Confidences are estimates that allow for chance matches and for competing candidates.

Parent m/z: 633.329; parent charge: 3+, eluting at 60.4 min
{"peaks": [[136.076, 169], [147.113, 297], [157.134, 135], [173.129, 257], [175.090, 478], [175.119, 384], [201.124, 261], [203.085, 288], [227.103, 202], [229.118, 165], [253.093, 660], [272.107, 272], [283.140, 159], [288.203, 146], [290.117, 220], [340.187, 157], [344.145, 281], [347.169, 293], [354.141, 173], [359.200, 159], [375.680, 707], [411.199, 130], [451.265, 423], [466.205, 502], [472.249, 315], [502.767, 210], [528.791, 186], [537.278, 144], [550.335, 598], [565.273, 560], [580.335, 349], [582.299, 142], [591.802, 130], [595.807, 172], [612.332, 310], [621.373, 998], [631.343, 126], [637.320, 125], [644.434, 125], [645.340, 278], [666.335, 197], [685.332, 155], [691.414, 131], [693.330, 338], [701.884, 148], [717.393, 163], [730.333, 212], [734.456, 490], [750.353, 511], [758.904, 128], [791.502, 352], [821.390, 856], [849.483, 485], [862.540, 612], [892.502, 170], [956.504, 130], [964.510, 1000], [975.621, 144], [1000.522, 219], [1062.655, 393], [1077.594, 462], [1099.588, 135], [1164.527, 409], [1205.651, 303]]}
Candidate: HGVGDVQGALDDLAVYLR
Confidence in the match: 0.99
Intensity explained: 54% | Bond coverage: 13 of 17 | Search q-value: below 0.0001 | Species: Cupriavidus necator
Peak identities: 136.076 Imm-Y | 175.119 y1 | 201.124 internal LD-CO | 229.118 internal LD | 283.140 b6++ | 288.203 y2 | 344.145 internal LDD | 347.169 b7++ | 375.680 b8++ | 411.199 b9++ | 451.265 y3 | 466.205 b5 | 537.278 a6 | 550.335 y4 | 565.273 b6 | 621.373 y5 | 693.330 b7 | 734.456 y6 | 750.353 b8 | 821.390 b9 | 849.483 y7 | 964.510 y8 | 1077.594 y9 | 1164.527 b12 | 1205.651 y11

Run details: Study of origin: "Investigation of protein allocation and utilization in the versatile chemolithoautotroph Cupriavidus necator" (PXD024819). Species: Cupriavidus necator H16. Sample details: strain: H16 (DSM 428); genome: GCA_000009285.2; material: whole cells; setting: chemostat steady state; medium: minimal medium, ammonium limitation (fructose carbon source); dilution rate: 0.20 per hour. Peptides were generated by digestion with trypsin. The spectra come from Q Exactive HF, and fragmentation was by HCD.